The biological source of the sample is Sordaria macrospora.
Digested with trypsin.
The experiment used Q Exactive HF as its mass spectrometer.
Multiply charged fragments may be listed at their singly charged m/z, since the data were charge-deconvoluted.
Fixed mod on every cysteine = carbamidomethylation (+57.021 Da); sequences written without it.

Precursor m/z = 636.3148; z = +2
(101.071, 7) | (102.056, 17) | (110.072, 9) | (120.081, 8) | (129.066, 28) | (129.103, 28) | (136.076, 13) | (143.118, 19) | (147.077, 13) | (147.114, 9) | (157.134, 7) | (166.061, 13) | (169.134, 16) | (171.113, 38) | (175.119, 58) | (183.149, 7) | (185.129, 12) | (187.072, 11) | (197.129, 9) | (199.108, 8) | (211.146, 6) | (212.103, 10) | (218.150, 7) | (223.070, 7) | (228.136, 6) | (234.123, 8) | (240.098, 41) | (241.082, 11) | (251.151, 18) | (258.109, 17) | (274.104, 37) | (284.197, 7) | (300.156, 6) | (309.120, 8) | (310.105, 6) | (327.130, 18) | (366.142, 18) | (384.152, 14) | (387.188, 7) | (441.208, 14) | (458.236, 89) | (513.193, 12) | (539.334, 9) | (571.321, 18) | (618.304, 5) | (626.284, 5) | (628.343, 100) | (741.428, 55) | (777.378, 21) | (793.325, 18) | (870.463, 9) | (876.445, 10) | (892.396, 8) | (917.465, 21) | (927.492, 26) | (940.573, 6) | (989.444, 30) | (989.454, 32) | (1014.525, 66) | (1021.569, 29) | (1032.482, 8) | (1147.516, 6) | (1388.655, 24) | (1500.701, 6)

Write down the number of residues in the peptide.
12 amino acid residues.

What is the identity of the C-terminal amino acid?
Arginine, R.

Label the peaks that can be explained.
101.07  imm. Q
102.06  a1
143.12  int(LG-CO)
171.11  int(LG)
175.12  y1
183.15  int(LP-CO)
187.07  int(GE)
211.15  int(LP)
240.10  b2-H2O
241.08  b2-NH3
258.11  b2
274.10  int(SGE)
284.20  int(LGL)
300.16  int(GEL)
327.13  b3-H2O
384.15  b4-H2O
387.19  int(SGEL)
441.21  y4-NH3
458.24  y4
513.19  b5-H2O
571.32  y5
626.28  b6-H2O
628.34  y6
741.43  y7
870.46  y8
927.49  y9
1014.53  y10

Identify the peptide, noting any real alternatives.
1. EQSGELGLPADR - secure

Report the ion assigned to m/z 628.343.
The signal at m/z 628.343 corresponds to y6, namely the last 6 residues (GLPADR), charge 1+.

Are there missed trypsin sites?
Missed sites: 0.

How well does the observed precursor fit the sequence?
A theoretical m/z of 636.3149 puts the error at -0.2 ppm.

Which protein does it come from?
Uncharacterized protein (SMACR_03336, A0A8S8ZG01), residues 427 to 438.